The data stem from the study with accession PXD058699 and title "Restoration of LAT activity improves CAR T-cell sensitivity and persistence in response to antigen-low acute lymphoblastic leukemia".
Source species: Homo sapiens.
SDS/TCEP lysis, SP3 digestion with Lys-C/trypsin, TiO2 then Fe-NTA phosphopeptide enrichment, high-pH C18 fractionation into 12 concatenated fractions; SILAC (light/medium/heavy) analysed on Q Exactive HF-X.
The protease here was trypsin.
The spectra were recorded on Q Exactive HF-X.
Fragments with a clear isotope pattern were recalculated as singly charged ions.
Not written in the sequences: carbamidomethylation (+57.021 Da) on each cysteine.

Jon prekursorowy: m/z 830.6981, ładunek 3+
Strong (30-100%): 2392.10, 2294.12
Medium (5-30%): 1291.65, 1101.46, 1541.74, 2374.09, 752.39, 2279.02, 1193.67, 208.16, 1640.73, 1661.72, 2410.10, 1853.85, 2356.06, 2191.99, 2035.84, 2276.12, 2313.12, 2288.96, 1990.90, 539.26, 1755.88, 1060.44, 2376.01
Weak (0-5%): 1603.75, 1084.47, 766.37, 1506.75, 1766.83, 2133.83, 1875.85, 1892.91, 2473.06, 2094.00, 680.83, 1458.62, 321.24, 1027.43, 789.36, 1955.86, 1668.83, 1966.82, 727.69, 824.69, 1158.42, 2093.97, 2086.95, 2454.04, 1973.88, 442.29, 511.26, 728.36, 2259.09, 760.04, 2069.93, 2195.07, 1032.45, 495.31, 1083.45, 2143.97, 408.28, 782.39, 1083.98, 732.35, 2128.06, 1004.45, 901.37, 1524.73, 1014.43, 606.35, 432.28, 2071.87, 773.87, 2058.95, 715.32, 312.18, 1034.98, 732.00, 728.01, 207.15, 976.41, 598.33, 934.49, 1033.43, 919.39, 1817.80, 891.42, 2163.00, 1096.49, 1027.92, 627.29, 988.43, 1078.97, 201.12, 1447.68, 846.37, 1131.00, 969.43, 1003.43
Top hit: LSGGSHSYGGES[Phospho]PR[Label:13C(6)]LS[Phospho]PCSSIGK[Label:2H(4)], probability 0.99
Mods: phosphorylation on S12, a heavy SILAC label on R14, phosphorylation on S16 and a SILAC label on K23; Chemical formula: C90[13C]6H152[2H]4N30O41P2S; Precursor error: +1.3 ppm; Cleavages seen: 13 of 22; Source protein: Rap guanine nucleotide exchange factor 1 (RAPGEF1, Q13905); Protein's organism: Homo sapiens; Precursor neutral mass: 2489.072 Da
Labelled peaks: 201.12 [b(2)] | 208.16 [y(2)] | 321.24 [y(3)] | 408.28 [y(4)] | 495.31 [y(5)] | 511.26 [a(6)] | 539.26 [b(6)] | 680.83 [b(14)-H3PO4^2] | 752.39 [y(7)] | 773.87 [y(14)-H3PO4^2] | 789.36 [b(8)] | 824.69 [parent-H2O^3] | 846.37 [b(9)] | 901.37 [y(8)-H2O] | 919.39 [y(8)] | 934.49 [y(9)-H3PO4] | 976.41 [y(17)^2] | 1004.45 [a(11)] | 1014.43 [b(11)-H2O] | 1032.45 [b(11)] | 1096.49 [y(21)-H3PO4^2] | 1101.46 [b(12)-H3PO4] | 1193.67 [y(11)-H3PO4] | 1291.65 [y(11)] | 1458.62 [b(14)] | 1603.75 [y(15)-H3PO4] | 1640.73 [b(16)-H3PO4] | 1766.83 [y(16)-H3PO4] | 1853.85 [y(17)-H3PO4] | 1990.90 [y(18)-H3PO4] | 2071.87 [b(20)-H3PO4] | 2191.99 [y(21)-H3PO4] | 2279.02 [y(22)-H3PO4]